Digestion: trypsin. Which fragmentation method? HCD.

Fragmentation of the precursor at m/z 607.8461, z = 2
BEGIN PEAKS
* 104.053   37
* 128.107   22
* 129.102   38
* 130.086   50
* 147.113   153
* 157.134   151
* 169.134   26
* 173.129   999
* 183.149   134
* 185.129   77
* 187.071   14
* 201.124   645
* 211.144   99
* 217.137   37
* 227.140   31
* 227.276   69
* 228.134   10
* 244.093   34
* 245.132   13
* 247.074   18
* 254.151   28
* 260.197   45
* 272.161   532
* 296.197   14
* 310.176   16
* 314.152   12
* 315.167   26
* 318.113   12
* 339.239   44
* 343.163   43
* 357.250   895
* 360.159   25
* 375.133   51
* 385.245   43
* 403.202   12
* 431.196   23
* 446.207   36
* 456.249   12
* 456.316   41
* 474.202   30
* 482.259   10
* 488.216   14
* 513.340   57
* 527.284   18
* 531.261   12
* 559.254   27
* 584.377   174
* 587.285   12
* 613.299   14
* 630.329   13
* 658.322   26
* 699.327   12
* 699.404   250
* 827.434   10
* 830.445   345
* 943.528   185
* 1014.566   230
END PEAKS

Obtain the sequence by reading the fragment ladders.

The neutral mass of the precursor (m/z 607.8461, 2+) is 1213.678 Da.

y series, reading in from the C-terminus, initial value water plus a proton (19.018):
y1 147.113: +128.095 = K
y2 260.197: +113.084 = L/I
y3 357.250: +97.053 = P
y4 456.316: +99.066 = V
y5 513.340: +57.024 = G
y6 584.377: +71.037 = A
y7 699.404: +115.027 = D
y8 830.445: +131.041 = M
y9 943.528: +113.083 = L/I
y10 1014.566: +71.038 = A
Mass difference, last y ion to MH+: 200.12 = a gap that may be L/I + S, or T + V (this step gives no order)

In the b series, reading runs from the N-terminus and begins at a proton (1.007):
b2 201.124: +200.117 = a gap that may be L/I + S, or T + V (this step gives no order)
b3 272.161: +71.037 = A
b4 385.245: +113.084 = L/I

So far the sequence reads {200.117}ALMDAGVPLK, with masses in place of the unread parts. L = Leu or Ile.

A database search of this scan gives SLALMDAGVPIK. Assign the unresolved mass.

SL accounts for the 200.117 gap (calc. 200.116).
Total: 1213.674 Da calculated, 1213.678 Da from the precursor.

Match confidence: confident
Peaks accounted for: 104.053 M immonium, 129.102 y1-18, 130.086 y1-17, 147.113 y1, 157.134 internal-LA-28, 173.129 a2, 183.149 internal-PI-28, 185.129 internal-LA, 187.071 internal-DA, 201.124 b2, 211.144 internal-PI, 217.137 internal-LM-28, 228.134 internal-AGV, 244.093 internal-DAG, 245.132 internal-LM, 247.074 internal-MD, 254.151 b3-18, 260.197 y2, 272.161 b3, 318.113 internal-MDA, 339.239 y3-18, 343.163 internal-DAGV, 357.250 y3, 360.159 internal-LMD, 375.133 internal-MDAG, 385.245 b4, 431.196 internal-ALMD, 456.316 y4, 513.340 y5, 584.377 y6, 613.299 b6-18, 699.404 y7, 830.445 y8, 943.528 y9, 1014.566 y10